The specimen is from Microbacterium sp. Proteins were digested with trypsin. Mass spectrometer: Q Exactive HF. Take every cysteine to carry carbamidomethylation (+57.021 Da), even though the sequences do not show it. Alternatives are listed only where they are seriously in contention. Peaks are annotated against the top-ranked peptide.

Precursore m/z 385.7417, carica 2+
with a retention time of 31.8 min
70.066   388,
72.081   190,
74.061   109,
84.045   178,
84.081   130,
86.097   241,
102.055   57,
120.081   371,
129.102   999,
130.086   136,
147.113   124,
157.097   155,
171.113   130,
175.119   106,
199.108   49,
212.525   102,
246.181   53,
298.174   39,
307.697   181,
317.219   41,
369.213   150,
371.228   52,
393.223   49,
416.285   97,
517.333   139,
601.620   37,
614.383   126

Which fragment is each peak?
147.113	y1+ +K
246.181	y2+ +V
317.219	y3+ +A
416.285	y4+ +V
517.333	y5+ +T
614.383	y6+ +P
307.697	y6++
157.097	b2+ +GV
130.086	y1-NH3+
129.102	a2+
171.113	int. VA
199.108	int. PT
298.174	int. VPT
369.213	int. PTVA
371.228	int. TVAV
70.066	immonium P
72.081	immonium V
74.061	immonium T
84.081	immonium K-NH3

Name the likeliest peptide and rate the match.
{"GVPTVAVK": "99%"}

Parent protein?
[acyl-carrier-protein] S-malonyltransferase (MLI01_20040, A0A4Y4B8K9, Microbacterium maritypicum), residues 297 to 304 (not unique: other genes encoding it, 3).

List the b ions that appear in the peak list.
b2.

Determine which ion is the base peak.
That peak, m/z 129.102, is a2+: the first 2 residues (GV), charge 1+, minus CO.